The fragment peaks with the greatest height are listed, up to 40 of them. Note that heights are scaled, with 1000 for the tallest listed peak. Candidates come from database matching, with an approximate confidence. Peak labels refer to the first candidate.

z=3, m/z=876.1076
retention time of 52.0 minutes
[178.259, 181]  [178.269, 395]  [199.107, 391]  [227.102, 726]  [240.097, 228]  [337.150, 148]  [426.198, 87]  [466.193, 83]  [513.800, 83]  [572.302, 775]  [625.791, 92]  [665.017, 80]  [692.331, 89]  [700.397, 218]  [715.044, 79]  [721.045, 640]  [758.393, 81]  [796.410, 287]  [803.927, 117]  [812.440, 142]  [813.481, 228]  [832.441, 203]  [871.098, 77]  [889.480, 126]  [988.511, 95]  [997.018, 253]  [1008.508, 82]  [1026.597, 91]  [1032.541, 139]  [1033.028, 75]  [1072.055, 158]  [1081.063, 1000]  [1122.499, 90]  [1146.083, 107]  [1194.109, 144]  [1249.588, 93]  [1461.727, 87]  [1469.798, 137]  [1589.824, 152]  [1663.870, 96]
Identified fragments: 199.11: internal PE-CO; 227.10: internal PE; 240.10: b2; 337.15: b3; 426.20: internal PAQE; 466.19: b4; 513.80: y9^2+; 572.30: y5; 700.40: y6; 796.41: y22^3+; 803.93: y14^2+; 813.48: y7; 832.44: y15^2+; 988.51: y18-NH3^2+; 997.02: y18^2+; 1026.60: y9; 1032.54: y19^2+; 1072.06: y20-H2O^2+; 1081.06: y20^2+; 1194.11: y22^2+; 1469.80: y13; 1589.82: y14-NH3; 1663.87: y15
Interpretation: [-17.0265]-QQPEPASELGHSLNENVLKPAQEK
Confidence in the match: almost certain, 99%
Other candidates: none found
Calculated mass: 2625.3035 Da | Explained intensity: 70% | Cleavages seen: 12 of 23 | Precursor neutral mass: 2625.301 Da | Order not shown by the fragments: Q1-Q2, S7-L9, S12-E15, N16-V17, P20-K24

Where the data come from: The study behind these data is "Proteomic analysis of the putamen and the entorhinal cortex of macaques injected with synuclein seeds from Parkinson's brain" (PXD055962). Sample conditions: organism: Papio (baboon). Enzymatic digestion was performed using trypsin. Precursors were fragmented using HCD; instrument: Orbitrap Fusion Lumos.